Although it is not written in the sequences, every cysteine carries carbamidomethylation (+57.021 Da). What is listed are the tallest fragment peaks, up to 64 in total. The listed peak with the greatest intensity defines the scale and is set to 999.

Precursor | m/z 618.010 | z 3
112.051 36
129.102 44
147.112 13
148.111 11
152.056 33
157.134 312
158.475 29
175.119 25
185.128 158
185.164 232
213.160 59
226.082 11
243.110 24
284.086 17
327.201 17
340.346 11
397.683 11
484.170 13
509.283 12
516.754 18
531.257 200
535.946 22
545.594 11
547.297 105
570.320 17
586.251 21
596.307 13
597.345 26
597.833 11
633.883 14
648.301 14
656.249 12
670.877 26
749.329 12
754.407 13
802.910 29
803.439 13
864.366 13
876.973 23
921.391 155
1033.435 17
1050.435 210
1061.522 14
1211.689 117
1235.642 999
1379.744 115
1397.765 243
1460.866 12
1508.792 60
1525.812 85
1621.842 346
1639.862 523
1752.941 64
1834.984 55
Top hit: VINQGEGAIPARTDRVR
ID confidence: good, 90%
Other candidates: n/a
Formula: C77H134N28O25
Calculated mass: 1851.0075 Da
Explained intensity: 53%
Bond coverage: 7 of 16
Protein: FKBP-type 22 kDa peptidyl-prolyl cis-trans isomerase (fklB, P0A9L3)
Neutral mass: 1851.008 Da
Order not shown by the fragments: G7-V16
Matched peaks: 175.119 (y1), 1211.689 (y11), 670.877 (y12²⁺), 1397.765 (y13), 1525.812 (y14), 1639.862 (y15), 1752.941 (y16), 876.973 (y16²⁺), 213.160 (b2), 327.201 (b3), 597.345 (y11-H2O²⁺), 597.833 (y11-NH3²⁺), 1379.744 (y13-H2O), 1508.792 (y14-NH3), 754.407 (y14-H2O²⁺), 1621.842 (y15-H2O), 185.164 (a2), 157.134 (int AI-CO), 185.128 (int AI), 243.110 (int NQ)

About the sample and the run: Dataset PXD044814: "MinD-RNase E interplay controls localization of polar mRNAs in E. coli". The sample derives from Escherichia coli. Experimental condition: strain: chi1488 (minicell-producing); material: minicells (cell poles); extract: anti-GFP pull-down of MS2-GFP-bound RNA, on-bead tryptic digest. Protease for the digest: trypsin. The peptides were measured on Q Exactive Plus. Where isotope peaks gave a fragment's charge, it was converted to its singly charged m/z.